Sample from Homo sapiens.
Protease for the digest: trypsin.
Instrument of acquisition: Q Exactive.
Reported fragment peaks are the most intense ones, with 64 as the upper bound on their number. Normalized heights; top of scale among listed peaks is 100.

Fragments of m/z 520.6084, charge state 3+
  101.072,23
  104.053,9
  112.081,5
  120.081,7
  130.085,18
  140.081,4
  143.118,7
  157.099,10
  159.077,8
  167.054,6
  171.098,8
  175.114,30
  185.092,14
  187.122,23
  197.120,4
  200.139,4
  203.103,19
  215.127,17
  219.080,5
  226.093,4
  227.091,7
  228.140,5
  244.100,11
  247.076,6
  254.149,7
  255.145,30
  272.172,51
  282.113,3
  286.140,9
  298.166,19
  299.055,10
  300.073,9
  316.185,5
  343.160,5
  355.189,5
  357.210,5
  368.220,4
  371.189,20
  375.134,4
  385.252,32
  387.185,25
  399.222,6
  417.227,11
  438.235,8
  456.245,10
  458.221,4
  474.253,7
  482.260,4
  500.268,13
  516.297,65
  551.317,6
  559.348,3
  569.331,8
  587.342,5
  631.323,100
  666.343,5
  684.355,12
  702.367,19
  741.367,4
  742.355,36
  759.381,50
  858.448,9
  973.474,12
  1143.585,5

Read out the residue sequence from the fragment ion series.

The uncharged mass of the precursor at m/z 520.6084 (3+) is 1558.803 Da.

y ions read from the C-terminal end; the starting point is water plus a proton (19.018):
y2 272.172: +253.154 = a gap, perhaps P + R
y3 385.252: +113.080 = L/I
y4 516.297: +131.045 = M
y5 631.323: +115.026 = D
y6 759.381: +128.058 = Q
y7 858.448: +99.067 = V
y8 973.474: +115.026 = D
y10 1143.585: +170.111 = a gap, perhaps A + V, or G + L/I
What remains between the final y ion and the whole peptide (MH+)? 416.23 = an unresolved gap

b series, read from the N-terminus, starting from a proton (1.007):
b2 203.103: +202.096 = a gap, perhaps A + M, or T + T
b3 316.185: +113.082 = L/I
b4 417.227: +101.042 = T
b5 474.253: +57.026 = G
b6 587.342: +113.089 = L/I
b7 702.367: +115.025 = D

Reading, N- to C-terminus: [gap 202.096]LTGLDVQDML[gap 253.154] (unresolved stretches are given as masses). Each L may be isoleucine.

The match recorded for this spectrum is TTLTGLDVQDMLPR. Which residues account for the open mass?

The gap of 202.096 is TT, calculated 202.095.
The gap of 253.154 is PR, calculated 253.154.
The peptide's calculated mass is 1558.802 Da.

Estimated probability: 0.99
Ions assigned: 101.072 immonium Q, 104.053 immonium M, 159.077 int. TG, 185.092 b2-H2O, 203.103 b2, 219.080 int. DM-CO, 247.076 int. DM, 255.145 y2-NH3, 272.172 y2, 286.140 int. GLD, 316.185 b3, 343.160 int. DVQ, 371.189 y6-H2O++, 375.134 int. QDM, 385.252 y3, 387.185 int. TGLD, 399.222 b4-H2O, 417.227 b4, 456.245 b5-H2O, 474.253 b5, 516.297 y4, 559.348 a6, 569.331 b6-H2O, 587.342 b6, 631.323 y5, 684.355 b7-H2O, 702.367 b7, 741.367 y6-H2O, 742.355 y6-NH3, 759.381 y6, 858.448 y7, 973.474 y8, 1143.585 y10